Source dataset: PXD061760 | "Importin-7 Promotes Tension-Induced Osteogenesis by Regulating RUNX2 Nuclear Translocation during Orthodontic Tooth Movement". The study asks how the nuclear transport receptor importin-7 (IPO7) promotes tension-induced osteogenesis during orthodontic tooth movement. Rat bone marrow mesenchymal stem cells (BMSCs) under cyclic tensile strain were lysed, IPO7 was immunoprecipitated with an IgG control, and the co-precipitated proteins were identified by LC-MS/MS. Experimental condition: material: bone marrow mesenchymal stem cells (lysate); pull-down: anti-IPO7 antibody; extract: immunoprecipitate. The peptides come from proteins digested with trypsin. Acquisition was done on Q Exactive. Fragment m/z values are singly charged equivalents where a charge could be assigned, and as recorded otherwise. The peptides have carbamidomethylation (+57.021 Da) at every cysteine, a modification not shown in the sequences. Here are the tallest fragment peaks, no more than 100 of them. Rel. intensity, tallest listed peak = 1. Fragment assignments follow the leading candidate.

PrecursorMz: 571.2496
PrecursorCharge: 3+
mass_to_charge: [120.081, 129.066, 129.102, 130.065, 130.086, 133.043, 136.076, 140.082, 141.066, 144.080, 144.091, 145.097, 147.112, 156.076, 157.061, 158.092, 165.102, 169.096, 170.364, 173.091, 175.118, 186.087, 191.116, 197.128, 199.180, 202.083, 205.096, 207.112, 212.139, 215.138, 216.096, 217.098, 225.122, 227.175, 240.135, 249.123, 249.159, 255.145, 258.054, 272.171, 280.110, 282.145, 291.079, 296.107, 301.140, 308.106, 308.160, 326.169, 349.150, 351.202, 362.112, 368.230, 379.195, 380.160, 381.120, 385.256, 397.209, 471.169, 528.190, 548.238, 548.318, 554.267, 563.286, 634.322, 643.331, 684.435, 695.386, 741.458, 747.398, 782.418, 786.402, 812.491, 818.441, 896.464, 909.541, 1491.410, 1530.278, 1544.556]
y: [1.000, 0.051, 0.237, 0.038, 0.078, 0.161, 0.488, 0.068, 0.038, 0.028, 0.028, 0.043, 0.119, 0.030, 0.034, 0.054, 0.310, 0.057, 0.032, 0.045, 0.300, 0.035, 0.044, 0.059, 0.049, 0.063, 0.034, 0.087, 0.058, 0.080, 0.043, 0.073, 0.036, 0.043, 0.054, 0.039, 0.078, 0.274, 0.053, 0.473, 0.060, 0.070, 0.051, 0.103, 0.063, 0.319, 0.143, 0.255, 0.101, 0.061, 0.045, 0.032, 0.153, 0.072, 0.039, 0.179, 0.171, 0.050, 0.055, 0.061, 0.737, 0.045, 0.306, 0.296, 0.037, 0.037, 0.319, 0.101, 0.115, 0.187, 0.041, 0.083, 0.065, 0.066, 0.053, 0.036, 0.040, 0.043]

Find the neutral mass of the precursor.
From (m/z − 1.00728) × 3 we get 1710.727 Da.

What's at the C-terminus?
Arginine (R).

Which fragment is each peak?
F immonium = 120.081; y4 = 548.318; Y immonium = 136.076; y2 = 272.171; b2 = 308.106; y5 = 695.386; y1 = 175.118; y2-NH3 = 255.145; y6 = 782.418; y3 = 385.256; C(cam) immonium = 133.043; internal YGQ = 349.150; y7 = 896.464; internal NS = 202.083; a2 = 280.110; b4 = 528.190; y1-NH3 = 158.092; b3 = 471.169; internal CNS = 362.112; internal CYG = 381.120; internal GQ = 186.087; y3-NH3 = 368.230

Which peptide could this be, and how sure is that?
FCYGQCNSFYIPR
Est. probability: 0.99